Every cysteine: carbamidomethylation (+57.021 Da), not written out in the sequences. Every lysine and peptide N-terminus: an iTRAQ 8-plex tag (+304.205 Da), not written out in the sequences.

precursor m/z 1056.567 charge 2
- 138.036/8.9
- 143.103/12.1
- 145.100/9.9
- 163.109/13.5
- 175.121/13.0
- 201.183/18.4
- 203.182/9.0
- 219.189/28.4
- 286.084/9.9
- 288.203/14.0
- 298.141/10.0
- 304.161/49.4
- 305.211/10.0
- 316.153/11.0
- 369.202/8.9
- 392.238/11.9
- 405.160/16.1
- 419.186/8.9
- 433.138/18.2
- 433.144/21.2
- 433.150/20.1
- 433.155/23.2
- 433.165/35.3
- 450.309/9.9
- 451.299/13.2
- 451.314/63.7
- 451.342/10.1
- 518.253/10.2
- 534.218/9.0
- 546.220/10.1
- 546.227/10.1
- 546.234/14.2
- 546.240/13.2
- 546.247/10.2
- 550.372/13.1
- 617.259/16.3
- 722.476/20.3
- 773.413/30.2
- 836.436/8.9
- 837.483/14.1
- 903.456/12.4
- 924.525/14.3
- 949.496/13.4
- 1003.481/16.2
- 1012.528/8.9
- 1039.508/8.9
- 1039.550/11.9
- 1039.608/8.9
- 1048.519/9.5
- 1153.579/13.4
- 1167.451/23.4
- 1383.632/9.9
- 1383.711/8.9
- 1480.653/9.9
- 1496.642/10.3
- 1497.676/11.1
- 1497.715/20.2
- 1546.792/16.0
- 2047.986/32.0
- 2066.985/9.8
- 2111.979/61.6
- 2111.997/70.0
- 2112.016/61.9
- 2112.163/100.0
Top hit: STTGGQILFLSGQVDER, 0.90
Calculated monoisotopic mass: 2111.1166 Da
Share of listed intensity explained: 10%
Bonds covered: 7 of 16
Neutral mass: 2111.119 Da
Fragment assignments: 175.12: y1+; 304.16: y2+; 305.21: whole tag; 392.24: b1+; 419.19: y3+; 518.25: y4+; 836.44: b6+; 903.46: y8+

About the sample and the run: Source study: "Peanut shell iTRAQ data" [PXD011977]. The sample material stems from Arachis hypogaea. Experimental condition: run type: fraction series; material: shell; extract: high-pH reversed-phase peptide fraction; itraq channels: mixed treatment conditions. Digestion enzyme: trypsin. The spectra were recorded on TripleTOF 5600.